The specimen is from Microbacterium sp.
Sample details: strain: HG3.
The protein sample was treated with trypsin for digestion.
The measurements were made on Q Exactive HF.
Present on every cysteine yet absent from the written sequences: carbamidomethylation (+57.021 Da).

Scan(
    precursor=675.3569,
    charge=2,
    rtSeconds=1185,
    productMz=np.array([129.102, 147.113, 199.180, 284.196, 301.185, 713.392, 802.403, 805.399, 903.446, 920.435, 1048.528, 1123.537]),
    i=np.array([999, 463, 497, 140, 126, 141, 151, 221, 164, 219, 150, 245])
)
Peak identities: y1+ +K (147.113) | y3+ +PG (301.185) | y7+ (802.403) | y8+ +T (903.446) | y10+ +GY (1123.537) | b3+ +LLG (284.196) | y1-H2O+ (129.102) | a2+ (199.180)
Best hit: LLGYTEESRPGK (99%)
Formula: C59H96N16O20
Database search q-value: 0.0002
Neutral mass: 1348.699 Da
Order not fixed by the main ion series: E6-R9, P10-G11